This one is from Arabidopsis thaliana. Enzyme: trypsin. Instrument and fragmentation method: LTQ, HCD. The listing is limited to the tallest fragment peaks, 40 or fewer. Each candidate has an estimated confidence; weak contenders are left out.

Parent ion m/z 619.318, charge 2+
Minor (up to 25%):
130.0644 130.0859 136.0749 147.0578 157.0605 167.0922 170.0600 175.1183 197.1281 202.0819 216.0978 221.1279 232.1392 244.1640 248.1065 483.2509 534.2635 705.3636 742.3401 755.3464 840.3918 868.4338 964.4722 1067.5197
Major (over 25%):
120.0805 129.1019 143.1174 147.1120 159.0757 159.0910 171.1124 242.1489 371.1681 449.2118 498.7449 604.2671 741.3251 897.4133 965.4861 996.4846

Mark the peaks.
y8	897.4133
b3	242.1489
y6	741.3251
a2	143.1174
b2	171.1124
y8++	449.2118
y6++	371.1681
y5	604.2671
y9++	498.7449
y9	996.4846
y1	175.1183
y10++	534.2635
y2	232.1392
y7	840.3918
y10	1067.5197

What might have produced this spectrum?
{"GLAVGVHNEEGR": 0.99}